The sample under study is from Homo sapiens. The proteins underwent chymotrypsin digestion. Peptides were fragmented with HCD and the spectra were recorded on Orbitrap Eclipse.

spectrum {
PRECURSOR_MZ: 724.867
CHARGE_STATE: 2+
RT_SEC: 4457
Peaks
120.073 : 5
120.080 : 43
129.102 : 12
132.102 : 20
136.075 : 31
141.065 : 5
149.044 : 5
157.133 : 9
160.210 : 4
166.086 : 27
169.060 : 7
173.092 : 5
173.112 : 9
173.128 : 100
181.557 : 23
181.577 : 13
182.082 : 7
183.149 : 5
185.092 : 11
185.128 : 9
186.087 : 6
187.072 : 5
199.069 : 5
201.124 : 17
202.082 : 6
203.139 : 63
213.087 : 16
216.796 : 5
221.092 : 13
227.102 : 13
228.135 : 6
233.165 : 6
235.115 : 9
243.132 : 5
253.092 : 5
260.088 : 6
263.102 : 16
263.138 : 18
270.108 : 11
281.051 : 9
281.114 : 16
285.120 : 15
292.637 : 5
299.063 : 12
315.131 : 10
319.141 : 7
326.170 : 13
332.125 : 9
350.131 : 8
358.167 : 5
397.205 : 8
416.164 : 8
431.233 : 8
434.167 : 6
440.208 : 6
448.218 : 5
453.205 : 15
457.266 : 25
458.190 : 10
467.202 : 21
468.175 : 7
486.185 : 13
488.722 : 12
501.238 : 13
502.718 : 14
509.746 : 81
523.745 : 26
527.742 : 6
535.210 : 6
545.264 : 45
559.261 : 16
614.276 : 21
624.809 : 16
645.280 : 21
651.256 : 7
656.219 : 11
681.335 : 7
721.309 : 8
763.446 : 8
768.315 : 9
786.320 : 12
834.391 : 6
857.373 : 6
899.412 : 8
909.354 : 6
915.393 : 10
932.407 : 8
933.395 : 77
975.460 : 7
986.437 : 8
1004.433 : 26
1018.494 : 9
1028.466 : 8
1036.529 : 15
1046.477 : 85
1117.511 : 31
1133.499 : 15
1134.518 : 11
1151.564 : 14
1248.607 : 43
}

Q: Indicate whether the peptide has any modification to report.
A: No, nothing to report.

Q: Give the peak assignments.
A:
132.102,y1
203.139,y2
1036.529,y10
1151.564,y11
1248.607,y12
624.809,y12^2
201.124,b2
986.437,b10
1133.499,b11
185.128,y2-H2O
1134.518,y11-NH3
173.128,a2
260.088,int. DGS
270.108,int. PDG
326.170,int. IPD
448.218,int. KGDF
486.185,int. PDGSE
614.276,int. PDGSEK
120.080,F immonium

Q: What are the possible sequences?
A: SIPDGSEKGDFIAL (confidence 0.99)

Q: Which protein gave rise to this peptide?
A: Hexokinase-1 (HK1, P19367), residues 70 to 83.

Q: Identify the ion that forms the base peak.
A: m/z 173.128 corresponds to a2, i.e. the first 2 residues (SI), charge 1+, minus CO.

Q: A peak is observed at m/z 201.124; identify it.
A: At m/z 201.124: b2, corresponding to the first 2 residues (SI), charge 1+.

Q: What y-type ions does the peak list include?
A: y1, y2, y10, y11 and y12.